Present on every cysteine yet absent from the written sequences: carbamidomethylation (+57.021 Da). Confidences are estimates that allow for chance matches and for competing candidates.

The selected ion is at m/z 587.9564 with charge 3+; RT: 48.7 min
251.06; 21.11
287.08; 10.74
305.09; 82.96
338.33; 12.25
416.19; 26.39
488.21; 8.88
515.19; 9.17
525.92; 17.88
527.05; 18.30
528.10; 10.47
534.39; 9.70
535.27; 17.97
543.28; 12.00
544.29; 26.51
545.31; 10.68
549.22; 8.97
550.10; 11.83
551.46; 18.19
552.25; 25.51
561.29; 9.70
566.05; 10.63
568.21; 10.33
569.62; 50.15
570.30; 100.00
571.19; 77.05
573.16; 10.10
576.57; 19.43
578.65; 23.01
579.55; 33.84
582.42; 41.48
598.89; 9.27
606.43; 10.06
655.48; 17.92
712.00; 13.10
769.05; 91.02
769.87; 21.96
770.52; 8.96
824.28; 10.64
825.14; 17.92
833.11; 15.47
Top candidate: PQNLIKQNCDQFEK
How sure: almost certain, 99%
Other possibilities: nothing close
Mods: only the fixed ones | Molecular formula: C75H120N22O25S | Calculated monoisotopic mass: 1760.8516 Da | Precursor error: -2.4 ppm | Matched intensity: 19% | Cleavages seen: 6 of 13 | Source protein: Albumin (ALB, P02769) | Residues: 407-420 | Taxon: Bos taurus | Peptide ends: one end was not made by the enzyme
What each peak is:
  549.22 b(5)-NH3 or b(9)²⁺
  551.46 y(4)
  598.89 y(9)²⁺
  606.43 b(10)²⁺
  655.48 y(10)²⁺
  712.00 y(11)²⁺
  769.05 y(12)²⁺
  833.11 y(13)²⁺

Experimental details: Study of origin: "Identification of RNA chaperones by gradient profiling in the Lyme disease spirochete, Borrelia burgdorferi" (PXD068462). The biological source of the sample is Borreliella burgdorferi. Cell lysate separated on 10-40% glycerol gradient into 20 fractions; filter-aided SDS/urea digestion with trypsin, C18 desalting; nanoAcquity BEH C18 nanoLC, LTQ Orbitrap Velos, top-10 data-dependent CID, label-free. Sample details: run type: fraction series; strain: B31-5A4; material: cell lysate; medium: BSK-II medium; extract: glycerol gradient 10-40% fraction; fraction: fraction 5. The digest was prepared with trypsin. Note that the data were acquired on LTQ Orbitrap Velos with CID fragmentation. Low-resolution MS/MS; allow 0.5 m/z on fragment masses.